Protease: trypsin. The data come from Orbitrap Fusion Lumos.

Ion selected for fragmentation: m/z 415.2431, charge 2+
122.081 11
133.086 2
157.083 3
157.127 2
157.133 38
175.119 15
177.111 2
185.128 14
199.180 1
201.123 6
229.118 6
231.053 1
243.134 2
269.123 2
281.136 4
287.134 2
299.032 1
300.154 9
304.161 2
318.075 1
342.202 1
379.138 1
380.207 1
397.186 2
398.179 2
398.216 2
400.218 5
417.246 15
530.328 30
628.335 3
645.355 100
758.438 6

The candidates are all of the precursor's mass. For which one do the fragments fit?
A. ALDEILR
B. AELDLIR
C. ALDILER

(C)
Matched b and y ions by option: 6 for A, 2 for B and 8 for C.

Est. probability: 0.99
Marked peaks:
ion	m/z
a2	157.133
y1	175.119
b2	185.128
internal LD-CO	201.123
internal LD	229.118
internal LE	243.134
y2-NH3	287.134
b3	300.154
y2	304.161
internal LDI	342.202
y3-NH3	400.218
y3	417.246
y4	530.328
y5-NH3	628.335
y5	645.355
y6	758.438